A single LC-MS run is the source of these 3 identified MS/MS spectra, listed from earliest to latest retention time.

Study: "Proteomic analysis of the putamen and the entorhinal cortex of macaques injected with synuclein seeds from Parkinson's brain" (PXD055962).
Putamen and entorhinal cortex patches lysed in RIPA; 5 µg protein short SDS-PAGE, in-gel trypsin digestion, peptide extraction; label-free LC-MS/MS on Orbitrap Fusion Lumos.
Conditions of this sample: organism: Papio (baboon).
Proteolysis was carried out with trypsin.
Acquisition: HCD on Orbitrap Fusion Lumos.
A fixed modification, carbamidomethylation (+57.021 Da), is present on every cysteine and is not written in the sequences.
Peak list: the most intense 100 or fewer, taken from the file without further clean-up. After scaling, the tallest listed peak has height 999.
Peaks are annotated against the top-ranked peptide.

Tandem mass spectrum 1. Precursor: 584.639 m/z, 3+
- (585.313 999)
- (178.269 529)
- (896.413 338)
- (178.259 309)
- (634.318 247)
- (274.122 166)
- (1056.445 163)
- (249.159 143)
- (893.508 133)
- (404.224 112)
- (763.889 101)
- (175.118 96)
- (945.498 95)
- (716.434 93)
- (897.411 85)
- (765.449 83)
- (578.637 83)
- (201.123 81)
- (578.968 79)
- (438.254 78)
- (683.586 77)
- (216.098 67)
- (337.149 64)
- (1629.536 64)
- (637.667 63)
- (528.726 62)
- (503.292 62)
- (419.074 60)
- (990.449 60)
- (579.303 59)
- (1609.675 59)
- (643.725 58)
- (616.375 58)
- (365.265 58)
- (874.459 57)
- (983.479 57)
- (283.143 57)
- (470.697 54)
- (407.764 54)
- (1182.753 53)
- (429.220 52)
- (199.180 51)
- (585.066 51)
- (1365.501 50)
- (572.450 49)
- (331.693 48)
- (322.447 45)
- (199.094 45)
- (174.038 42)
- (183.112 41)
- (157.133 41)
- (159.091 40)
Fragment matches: y1 (175.118), y4 (404.224), y8-NH3(2+) (429.220), y5 (503.292), parent-H2O(3+) (578.637), parent-H2O(3+) isotope (578.968), parent-H2O(3+) 2nd isotope (579.303), y6 (616.375), y8 (874.459), y9 (945.498)
Putative IDs:
1) QQGSGLHVAEELVSAAR (90%)
Chemical formula: C73H122N24O26 | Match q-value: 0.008 | Order not fixed by the main ion series: Q1-V8, S14-A16

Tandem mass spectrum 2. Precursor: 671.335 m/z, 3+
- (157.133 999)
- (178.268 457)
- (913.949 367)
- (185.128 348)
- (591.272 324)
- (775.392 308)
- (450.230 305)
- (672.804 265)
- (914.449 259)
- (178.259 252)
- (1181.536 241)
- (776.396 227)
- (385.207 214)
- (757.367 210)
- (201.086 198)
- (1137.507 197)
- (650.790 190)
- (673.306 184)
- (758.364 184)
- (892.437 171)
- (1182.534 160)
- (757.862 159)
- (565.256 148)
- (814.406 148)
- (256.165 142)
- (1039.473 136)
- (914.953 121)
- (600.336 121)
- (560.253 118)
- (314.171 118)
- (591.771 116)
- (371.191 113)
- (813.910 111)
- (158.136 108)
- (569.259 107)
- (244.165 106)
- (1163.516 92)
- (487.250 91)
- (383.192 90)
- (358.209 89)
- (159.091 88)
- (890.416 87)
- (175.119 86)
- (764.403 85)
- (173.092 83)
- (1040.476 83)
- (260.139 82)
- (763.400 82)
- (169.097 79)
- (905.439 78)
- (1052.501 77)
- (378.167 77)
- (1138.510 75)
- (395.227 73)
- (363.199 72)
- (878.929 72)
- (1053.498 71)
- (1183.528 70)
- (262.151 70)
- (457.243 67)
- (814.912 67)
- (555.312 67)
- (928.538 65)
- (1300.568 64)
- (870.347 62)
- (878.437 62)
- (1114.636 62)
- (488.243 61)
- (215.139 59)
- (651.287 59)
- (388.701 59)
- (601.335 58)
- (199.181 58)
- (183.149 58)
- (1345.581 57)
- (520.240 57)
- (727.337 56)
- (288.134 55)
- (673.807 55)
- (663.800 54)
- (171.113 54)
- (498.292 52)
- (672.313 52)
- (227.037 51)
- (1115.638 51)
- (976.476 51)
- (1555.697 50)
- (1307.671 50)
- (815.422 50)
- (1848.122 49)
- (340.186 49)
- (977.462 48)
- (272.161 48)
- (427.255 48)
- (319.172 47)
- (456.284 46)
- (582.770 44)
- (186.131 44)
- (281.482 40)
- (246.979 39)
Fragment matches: b2 (171.113), y1 (175.119), y2 (262.151), y3 (363.199), y4 (450.230), b6 (565.256), y6 (727.337)
Putative IDs:
1) IGSGYSGTVRGHIYNSTSR (90%)
Chemical formula: C85H134N28O29 | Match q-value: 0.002 | Order not fixed by the main ion series: I1-G2, S3-S6, G7-I13, Y14-N15
Likely also present: GITWGEDTLM[Oxidation]EYLENPK, charge 3, m/z 671.31; its peaks: y2 (244.165), b3 (272.161), y3 (358.209), y4 (487.250), y5 (600.336), y6 (763.400), y7 (892.437), y8 (1039.473)

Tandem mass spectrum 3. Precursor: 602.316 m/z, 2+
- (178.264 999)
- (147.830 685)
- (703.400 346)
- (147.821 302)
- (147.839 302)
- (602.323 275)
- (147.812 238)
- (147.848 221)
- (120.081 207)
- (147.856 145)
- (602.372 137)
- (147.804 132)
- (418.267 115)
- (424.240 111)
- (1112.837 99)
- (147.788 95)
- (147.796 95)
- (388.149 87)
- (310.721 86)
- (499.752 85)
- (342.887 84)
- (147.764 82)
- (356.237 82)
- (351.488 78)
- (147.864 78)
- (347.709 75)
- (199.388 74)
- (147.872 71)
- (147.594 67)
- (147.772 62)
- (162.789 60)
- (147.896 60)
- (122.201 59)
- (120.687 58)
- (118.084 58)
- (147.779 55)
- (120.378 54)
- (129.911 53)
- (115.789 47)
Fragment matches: imm F (120.081), b3 (388.149), y4 (418.267), y7 (703.400)
Putative IDs:
1) [Gln->pyro-Glu]-QEFIDGILASK (90%)
Chemical formula: C55H86N12O18 | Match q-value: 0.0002 | Order not fixed by the main ion series: Q1-F3, D5-I7, L8-K11